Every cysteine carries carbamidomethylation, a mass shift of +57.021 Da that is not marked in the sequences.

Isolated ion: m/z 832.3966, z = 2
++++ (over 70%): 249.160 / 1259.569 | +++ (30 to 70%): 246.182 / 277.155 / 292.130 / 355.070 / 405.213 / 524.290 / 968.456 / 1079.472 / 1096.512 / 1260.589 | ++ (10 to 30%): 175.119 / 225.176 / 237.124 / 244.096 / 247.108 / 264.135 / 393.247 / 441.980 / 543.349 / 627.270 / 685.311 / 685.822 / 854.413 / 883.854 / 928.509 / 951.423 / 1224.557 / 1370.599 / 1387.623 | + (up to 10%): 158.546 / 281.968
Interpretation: LYQYQNNTDMFVK [very strong, 99%]
Mods: none | Molecular formula: C75H110N18O23S | Calculated monoisotopic mass: 1662.7712 Da | Error: +4.5 ppm | Bonds covered: 8 of 12 | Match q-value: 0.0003 | Peptide ends: one end was not made by the enzyme
Explained peaks:
246.182 y2
249.160 a2
264.135 YQ-CO internal
277.155 b2
292.130 YQ internal
393.247 y3
405.213 b3
524.290 y4
685.311 y11-H2O²⁺
854.413 y7
951.423 y8-NH3
968.456 y8
1079.472 y9-NH3
1096.512 y9
1259.569 y10
1370.599 y11-NH3
1387.623 y11

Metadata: The sample: organism: Plasmodium falciparum; strain: NF54; extract: streptavidin pull-down of biotinylated proteins; method: nanoLC-MS/MS Orbitrap Exploris 480 DDA positive mode. Proteins were subjected to digestion with trypsin. Fragmentation | HCD.